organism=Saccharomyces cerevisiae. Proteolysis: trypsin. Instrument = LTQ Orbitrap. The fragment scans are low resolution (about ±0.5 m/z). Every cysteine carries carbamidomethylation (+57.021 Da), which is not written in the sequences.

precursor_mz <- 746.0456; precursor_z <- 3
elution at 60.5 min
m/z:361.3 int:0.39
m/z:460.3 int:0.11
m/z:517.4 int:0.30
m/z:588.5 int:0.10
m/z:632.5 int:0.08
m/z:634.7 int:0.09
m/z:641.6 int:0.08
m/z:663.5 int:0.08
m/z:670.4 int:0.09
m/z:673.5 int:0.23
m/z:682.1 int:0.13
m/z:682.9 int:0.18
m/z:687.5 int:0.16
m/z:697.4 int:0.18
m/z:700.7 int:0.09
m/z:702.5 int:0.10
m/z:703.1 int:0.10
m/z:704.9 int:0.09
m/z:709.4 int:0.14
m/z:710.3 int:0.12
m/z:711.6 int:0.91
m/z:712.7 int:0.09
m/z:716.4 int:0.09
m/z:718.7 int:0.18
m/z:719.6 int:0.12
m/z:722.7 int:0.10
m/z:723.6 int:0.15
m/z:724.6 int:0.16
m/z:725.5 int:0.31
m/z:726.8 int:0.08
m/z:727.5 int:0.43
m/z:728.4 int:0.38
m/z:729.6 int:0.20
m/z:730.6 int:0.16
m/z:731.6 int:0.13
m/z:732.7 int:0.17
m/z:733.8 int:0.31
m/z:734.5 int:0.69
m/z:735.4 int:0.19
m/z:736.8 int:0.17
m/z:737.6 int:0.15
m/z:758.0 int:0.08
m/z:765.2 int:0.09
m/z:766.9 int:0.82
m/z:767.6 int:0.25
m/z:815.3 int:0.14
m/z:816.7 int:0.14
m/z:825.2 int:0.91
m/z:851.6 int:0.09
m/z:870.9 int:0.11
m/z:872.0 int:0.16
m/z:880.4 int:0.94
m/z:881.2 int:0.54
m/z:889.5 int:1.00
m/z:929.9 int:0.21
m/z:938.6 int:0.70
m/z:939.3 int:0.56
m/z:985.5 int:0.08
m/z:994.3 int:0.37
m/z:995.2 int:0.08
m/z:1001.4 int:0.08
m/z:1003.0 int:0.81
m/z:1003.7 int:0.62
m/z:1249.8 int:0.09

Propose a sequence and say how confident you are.
CAEVQVQGPHGQSIIDHLNK[Label:13C(6)] (0.99)

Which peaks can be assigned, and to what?
517.4	y4
632.5	y5
634.7	y11²⁺
682.9	y12²⁺
711.6	y13²⁺
825.2	y15²⁺
938.6	y17²⁺
1003.0	y18²⁺
361.3	b3
460.3	b4
687.5	b6
815.3	b7
985.5	b18²⁺
670.4	b6-NH3
851.6	b16-H2O²⁺

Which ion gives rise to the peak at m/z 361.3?
The identity of the m/z 361.3 peak is b3: the first 3 residues (CAE), charge 1+.